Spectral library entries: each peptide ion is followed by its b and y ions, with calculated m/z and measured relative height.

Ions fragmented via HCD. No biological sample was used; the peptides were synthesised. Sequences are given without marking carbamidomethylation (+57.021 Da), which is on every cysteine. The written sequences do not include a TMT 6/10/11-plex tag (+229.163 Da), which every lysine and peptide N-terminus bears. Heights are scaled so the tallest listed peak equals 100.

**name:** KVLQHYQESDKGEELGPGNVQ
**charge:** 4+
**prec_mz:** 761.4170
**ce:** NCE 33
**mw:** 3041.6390
[147.076, 61] = y1;[246.145, 19] = y2;[400.294, 5] = b3²⁺;[452.612, 4] = b7³⁺;[464.323, 11] = b4²⁺;[495.626, 5] = b8³⁺;[514.262, 12] = y5;[532.853, 32] = b5²⁺
[571.283, 9] = y6;[614.384, 21] = b6²⁺;[678.414, 19] = b7²⁺;[682.065, 12] = b11³⁺;[684.367, 5] = y7;[701.072, 4] = b12³⁺;[742.935, 11] = b8²⁺;[744.086, 30] = b13³⁺
[786.451, 7] = b9²⁺;[787.100, 100] = b14³⁺;[824.795, 75] = b15³⁺;[843.802, 100] = b16³⁺;[843.964, 14] = b10²⁺;[876.153, 4] = b17³⁺;[895.160, 25] = b18³⁺;[933.174, 79] = b19³⁺
[966.197, 16] = b20³⁺;[1115.625, 2] = b13²⁺;[1236.689, 5] = b15²⁺

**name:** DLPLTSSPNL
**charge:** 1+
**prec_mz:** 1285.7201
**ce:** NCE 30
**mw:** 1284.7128
[343.198, 14] = y3;[345.197, 36] = b1;[430.230, 4] = y4;[458.281, 72] = b2;[555.334, 13] = b3;[618.309, 4] = y6;[668.418, 47] = b4;[769.466, 48] = b5
[828.446, 40] = y8;[856.498, 53] = b6;[941.530, 11] = y9;[943.530, 100] = b7;[1154.625, 16] = b9

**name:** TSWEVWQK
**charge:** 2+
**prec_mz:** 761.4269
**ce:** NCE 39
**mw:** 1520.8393
[331.218, 35] = b1;[376.276, 55] = y1;[418.250, 36] = b2;[504.334, 42] = y2;[604.329, 20] = b3;[690.414, 59] = y3;[733.372, 100] = b4;[789.482, 22] = y4
[832.440, 47] = b5;[918.525, 10] = y5;[1018.520, 11] = b6;[1104.604, 5] = y6;[1146.578, 7] = b7;[1191.636, 7] = y7

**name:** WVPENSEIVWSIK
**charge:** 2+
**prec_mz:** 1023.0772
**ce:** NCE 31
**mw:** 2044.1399
[376.276, 27] = y1;[416.250, 52] = b1;[489.360, 9] = y2;[515.318, 100] = b2;[576.392, 25] = y3;[741.413, 4] = b4;[762.471, 24] = y4;[765.922, 1] = y11²⁺
[815.456, 2] = y12²⁺;[855.456, 4] = b5;[861.540, 14] = y5;[942.488, 2] = b6;[974.624, 6] = y6;[1071.531, 8] = b7;[1103.666, 2] = y7;[1184.615, 9] = b8
[1190.698, 5] = y8;[1283.683, 12] = b9;[1304.741, 4] = y9;[1469.763, 6] = b10;[1530.837, 60] = y11;[1629.905, 7] = y12

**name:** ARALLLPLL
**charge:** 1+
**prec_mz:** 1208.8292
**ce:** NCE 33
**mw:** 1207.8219
[342.239, 16] = y3;[457.308, 48] = b2;[528.346, 19] = b3;[641.430, 16] = b4;[754.514, 39] = b5;[867.598, 100] = b6;[1077.735, 39] = b8

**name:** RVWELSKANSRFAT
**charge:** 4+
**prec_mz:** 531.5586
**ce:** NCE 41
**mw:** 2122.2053
[120.066, 62] = y1;[191.103, 18] = y2;[193.639, 77] = b1²⁺;[243.174, 8] = b2²⁺;[336.213, 15] = b3²⁺;[386.271, 18] = b1;[400.734, 95] = b4²⁺;[404.230, 5] = y9³⁺
[453.283, 50] = b7³⁺;[457.276, 22] = b5²⁺;[476.962, 48] = b8³⁺;[485.340, 10] = b2;[494.272, 8] = y4;[500.793, 20] = b6²⁺;[514.977, 85] = b9³⁺;[543.987, 62] = b10³⁺
[562.325, 25] = y8²⁺;[596.021, 8] = b11³⁺;[605.841, 100] = y9²⁺;[645.044, 5] = b12³⁺;[662.383, 77] = y10²⁺;[671.419, 8] = b3;[695.347, 27] = y6;[726.904, 27] = y11²⁺
[766.384, 43] = y7;[800.462, 15] = b4;[815.477, 10] = b10²⁺;[819.944, 12] = y12²⁺;[869.478, 5] = y13²⁺

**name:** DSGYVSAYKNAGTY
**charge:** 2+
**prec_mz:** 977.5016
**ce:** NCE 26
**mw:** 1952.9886
[345.197, 54] = b1;[432.229, 16] = b2;[489.251, 8] = b3;[652.314, 40] = b4;[715.390, 73] = b9²⁺;[751.382, 60] = b5;[772.411, 92] = b10²⁺;[807.930, 100] = b11²⁺
[836.441, 61] = b12²⁺;[838.414, 12] = b6;[882.488, 19] = y6;[886.965, 97] = b13²⁺;[909.452, 21] = b7;[1045.552, 17] = y7;[1072.515, 13] = b8;[1116.589, 9] = y8
[1203.621, 28] = y9;[1302.689, 11] = y10;[1609.806, 9] = y13

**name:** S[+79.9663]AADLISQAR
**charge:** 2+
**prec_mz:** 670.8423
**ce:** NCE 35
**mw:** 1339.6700
[175.119, 66] = y1;[246.156, 11] = y2;[344.211, 2] = y6²⁺;[374.215, 5] = y3;[397.169, 27] = b1;[461.247, 23] = y4;[468.206, 4] = b2;[539.243, 7] = b3
[654.270, 34] = b4;[687.415, 100] = y6;[767.354, 24] = b5;[802.442, 14] = y7;[873.479, 14] = y8;[880.438, 8] = b6;[944.516, 28] = y9;[1095.528, 2] = b8